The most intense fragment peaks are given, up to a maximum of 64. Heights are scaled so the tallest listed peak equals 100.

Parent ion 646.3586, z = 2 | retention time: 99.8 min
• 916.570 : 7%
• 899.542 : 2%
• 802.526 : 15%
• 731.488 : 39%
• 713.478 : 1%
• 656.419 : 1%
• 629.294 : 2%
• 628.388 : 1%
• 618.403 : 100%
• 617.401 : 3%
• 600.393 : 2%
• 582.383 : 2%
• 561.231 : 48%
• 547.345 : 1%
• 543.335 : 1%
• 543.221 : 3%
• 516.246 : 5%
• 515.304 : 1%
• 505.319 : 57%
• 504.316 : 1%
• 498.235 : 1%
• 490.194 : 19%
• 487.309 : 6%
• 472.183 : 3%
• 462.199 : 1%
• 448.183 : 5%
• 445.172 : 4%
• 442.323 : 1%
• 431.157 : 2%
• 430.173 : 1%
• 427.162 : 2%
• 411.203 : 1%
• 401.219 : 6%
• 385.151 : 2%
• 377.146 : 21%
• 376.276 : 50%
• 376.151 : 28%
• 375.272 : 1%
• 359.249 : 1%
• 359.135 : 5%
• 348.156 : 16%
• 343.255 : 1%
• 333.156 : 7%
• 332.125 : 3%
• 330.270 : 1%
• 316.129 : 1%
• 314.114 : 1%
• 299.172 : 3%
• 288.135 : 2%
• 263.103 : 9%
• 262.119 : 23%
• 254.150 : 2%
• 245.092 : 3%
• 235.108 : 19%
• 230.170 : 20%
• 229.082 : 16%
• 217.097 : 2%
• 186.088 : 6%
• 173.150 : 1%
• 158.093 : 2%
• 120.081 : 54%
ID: (ac)-ADFNAILEK(tmt)
P(correct): 99%
Intensity explained: 90%; Protein: Acyl-CoA binding protein 5 (Acbp5, Q9VSP9); Position in protein: 2-10
Fragment matches:
• 916.570 : 7% y6
• 899.542 : 2% y6-NH3
• 802.526 : 15% y5
• 731.488 : 39% y4
• 713.478 : 1% y4-H2O
• 656.419 : 1% none
• 629.294 : 2% none
• 628.388 : 1% none
• 618.403 : 100% y3
• 617.401 : 3% none
• 600.393 : 2% y3-H2O
• 582.383 : 2% none
• 561.231 : 48% b5
• 547.345 : 1% none
• 543.335 : 1% none
• 543.221 : 3% b5-H2O
• 516.246 : 5% none
• 515.304 : 1% none
• 505.319 : 57% y2
• 504.316 : 1% none
• 498.235 : 1% none
• 490.194 : 19% b4
• 487.309 : 6% y2-H2O
• 472.183 : 3% b4-H2O
• 462.199 : 1% a4
• 448.183 : 5% internal-DFNA
• 445.172 : 4% none
• 442.323 : 1% none
• 431.157 : 2% none
• 430.173 : 1% none
• 427.162 : 2% none
• 411.203 : 1% none
• 401.219 : 6% none
• 385.151 : 2% none
• 377.146 : 21% internal-DFN
• 376.276 : 50% y1
• 376.151 : 28% b3
• 375.272 : 1% none
• 359.249 : 1% y1-NH3
• 359.135 : 5% none
• 348.156 : 16% a3
• 343.255 : 1% none
• 333.156 : 7% internal-FNA
• 332.125 : 3% none
• 330.270 : 1% none
• 316.129 : 1% none
• 314.114 : 1% none
• 299.172 : 3% internal-NAI
• 288.135 : 2% none
• 263.103 : 9% internal-DF
• 262.119 : 23% internal-FN
• 254.150 : 2% none
• 245.092 : 3% none
• 235.108 : 19% internal-DF-CO
• 230.170 : 20% tag ion
• 229.082 : 16% b2
• 217.097 : 2% none
• 186.088 : 6% internal-NA
• 173.150 : 1% none
• 158.093 : 2% internal-NA-CO
• 120.081 : 54% F immonium

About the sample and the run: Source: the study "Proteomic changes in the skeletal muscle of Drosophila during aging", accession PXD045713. Sampled organism(s): Drosophila melanogaster. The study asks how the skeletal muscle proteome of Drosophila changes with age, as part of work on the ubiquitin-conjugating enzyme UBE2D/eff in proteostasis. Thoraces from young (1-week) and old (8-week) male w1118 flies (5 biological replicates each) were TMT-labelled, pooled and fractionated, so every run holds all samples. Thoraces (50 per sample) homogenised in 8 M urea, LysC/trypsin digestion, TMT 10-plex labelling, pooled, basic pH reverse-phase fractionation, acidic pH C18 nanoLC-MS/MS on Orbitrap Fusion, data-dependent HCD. Recorded for this sample: run type: fraction series; strain: w1118; material: thorax (skeletal muscle), male; mixed conditions: age 1 week and 8 weeks; fraction: 14. Digest: trypsin. Spectra were acquired by HCD fragmentation; the instrument was Orbitrap Fusion.